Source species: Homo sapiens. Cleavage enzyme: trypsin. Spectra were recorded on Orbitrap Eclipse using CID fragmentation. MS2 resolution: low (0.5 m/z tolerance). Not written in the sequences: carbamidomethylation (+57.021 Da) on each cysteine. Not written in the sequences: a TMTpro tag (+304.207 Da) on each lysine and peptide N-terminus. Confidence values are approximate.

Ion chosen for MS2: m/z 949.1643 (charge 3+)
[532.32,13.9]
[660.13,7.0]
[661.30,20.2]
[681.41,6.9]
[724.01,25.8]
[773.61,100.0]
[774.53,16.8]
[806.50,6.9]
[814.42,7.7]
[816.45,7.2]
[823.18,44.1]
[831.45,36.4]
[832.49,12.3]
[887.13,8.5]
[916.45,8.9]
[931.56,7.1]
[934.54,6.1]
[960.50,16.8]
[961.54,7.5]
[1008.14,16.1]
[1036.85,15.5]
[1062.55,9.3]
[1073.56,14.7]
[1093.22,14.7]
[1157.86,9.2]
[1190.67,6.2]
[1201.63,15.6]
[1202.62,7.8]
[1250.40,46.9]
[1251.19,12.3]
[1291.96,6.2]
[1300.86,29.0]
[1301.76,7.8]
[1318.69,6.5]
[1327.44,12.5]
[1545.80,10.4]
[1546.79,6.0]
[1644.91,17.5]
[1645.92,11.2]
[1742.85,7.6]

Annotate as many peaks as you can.
y5 at 532.32; y6 at 661.30; b9(2+) at 724.01; b10(2+) at 773.61; b4 at 806.50; b11(2+) at 823.18; y8 at 831.45; y8 M+1 at 832.49; b12(2+) at 887.13; b5-18 at 916.45; b5 at 934.54; y9 at 960.50; y9 M+1 at 961.54; b14(2+) at 1008.14; b15(2+) at 1036.85; b6 at 1062.55; y10 at 1073.56; b16(2+) at 1093.22; b17(2+) at 1157.86; b7 at 1190.67; y11 at 1201.63; y11 M+1 at 1202.62; b19(2+) at 1250.40; b20-18(2+) at 1291.96; b20(2+) at 1300.86; b8 at 1318.69; b21-18(2+) at 1327.44; b10 at 1545.80; b10 M+1 at 1546.79; b11 at 1644.91; b11 M+1 at 1645.92

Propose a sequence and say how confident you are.
MELQQQQQQVVQLEGLENATAR 0.99